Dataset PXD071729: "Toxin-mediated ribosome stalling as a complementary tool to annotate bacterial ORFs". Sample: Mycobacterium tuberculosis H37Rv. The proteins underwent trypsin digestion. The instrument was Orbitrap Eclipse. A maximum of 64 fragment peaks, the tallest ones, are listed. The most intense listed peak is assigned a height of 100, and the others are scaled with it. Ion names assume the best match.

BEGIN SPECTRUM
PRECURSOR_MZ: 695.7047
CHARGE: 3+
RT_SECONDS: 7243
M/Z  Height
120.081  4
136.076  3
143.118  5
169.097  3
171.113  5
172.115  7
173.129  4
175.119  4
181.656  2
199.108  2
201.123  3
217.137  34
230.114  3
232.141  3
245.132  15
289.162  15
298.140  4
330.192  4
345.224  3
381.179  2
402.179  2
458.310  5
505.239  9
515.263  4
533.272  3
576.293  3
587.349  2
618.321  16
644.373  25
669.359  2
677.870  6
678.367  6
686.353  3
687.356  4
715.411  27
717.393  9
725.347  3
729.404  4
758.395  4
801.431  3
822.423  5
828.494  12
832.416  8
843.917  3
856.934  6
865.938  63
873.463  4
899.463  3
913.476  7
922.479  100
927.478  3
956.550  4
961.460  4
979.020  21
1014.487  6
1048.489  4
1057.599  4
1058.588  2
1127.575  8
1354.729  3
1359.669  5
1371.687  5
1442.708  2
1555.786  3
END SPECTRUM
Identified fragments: 175.119 y1 +R, 232.141 y2 +G, 345.224 y3 +I, 458.310 y4 +I, 587.349 y5 +E, 644.373 y6 +G, 715.411 y7 +A, 828.494 y8 +L, 956.550 y9 +Q, 1057.599 y10 +T, 1354.729 y13 +PAE, 677.870 y13++, 171.113 b2 +GL, 533.272 b6, 899.463 b10, 669.359 y13-NH3++, 515.263 b6-H2O, 143.118 a2, 298.140 int PAE, 120.081 imm F, 678.367 y13++ isotope
Leading candidate: GLSFGAPTPAETQLAGEIIGR (99%)
Monoisotopic mass: 2084.0902 Da | Mass error: +1.0 ppm | Matched intensity: 24% | Bond coverage: 14 of 20 | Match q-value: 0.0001 | Taxon: Mycobacterium tuberculosis | Residues the ladder does not order: G1-L2, S3-A6, P7-T8, P9-A10
Likely interfering peptide: MLISQRPTLSEDVLTDNR (3+), giving 245.132 b2, 289.162 y2, 505.239 y4, 618.321 y5, 717.393 y6, 729.404 b6, 832.416 y7, 961.460 y8, 1048.489 y9, 1359.669 y12, 1371.687 b12